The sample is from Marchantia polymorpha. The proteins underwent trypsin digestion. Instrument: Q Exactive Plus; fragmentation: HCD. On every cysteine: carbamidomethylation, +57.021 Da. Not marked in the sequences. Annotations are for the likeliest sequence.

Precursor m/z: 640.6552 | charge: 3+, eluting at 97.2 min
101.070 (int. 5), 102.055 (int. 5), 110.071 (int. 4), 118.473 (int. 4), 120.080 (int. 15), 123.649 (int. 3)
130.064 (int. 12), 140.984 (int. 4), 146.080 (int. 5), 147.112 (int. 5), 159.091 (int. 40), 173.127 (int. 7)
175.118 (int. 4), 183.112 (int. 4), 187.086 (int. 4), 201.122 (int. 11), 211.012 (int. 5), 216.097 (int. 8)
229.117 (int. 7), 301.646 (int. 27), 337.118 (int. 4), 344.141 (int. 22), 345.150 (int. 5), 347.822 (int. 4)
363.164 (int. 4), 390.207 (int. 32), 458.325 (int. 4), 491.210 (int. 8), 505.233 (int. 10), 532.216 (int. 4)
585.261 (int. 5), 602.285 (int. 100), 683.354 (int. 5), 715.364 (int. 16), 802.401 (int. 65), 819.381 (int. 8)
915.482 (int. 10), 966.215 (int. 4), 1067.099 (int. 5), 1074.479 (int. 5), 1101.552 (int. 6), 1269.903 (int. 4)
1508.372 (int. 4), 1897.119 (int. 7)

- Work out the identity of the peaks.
  602.285 y5; 802.401 y7; 159.091 imm W; 390.207 y3; 301.646 y5(2+); 344.141 b3; 715.364 y6; 120.080 imm F; 201.122 a2; 915.482 y8; 505.233 y4; 216.097 int SQ; 819.381 b7; 491.210 int DDLF; 229.117 b2; 1101.552 y9; 585.261 y5-17; 101.070 imm Q; 345.150 int FSQ-18; 363.164 int FSQ; 175.118 y1

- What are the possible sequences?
  * LDDLFSQWLSLPDSQR, 0.98

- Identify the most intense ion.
  m/z 602.285 represents y5, namely the last 5 residues (PDSQR), charge 1+.

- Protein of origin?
  EF-hand domain-containing protein (AXG93_1054s1340, A0A176WMR0), residues 234 to 249; it is shared, with other genes numbering 1.

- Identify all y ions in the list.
  y1, y3, y4, y5, y6, y7, y8 and y9.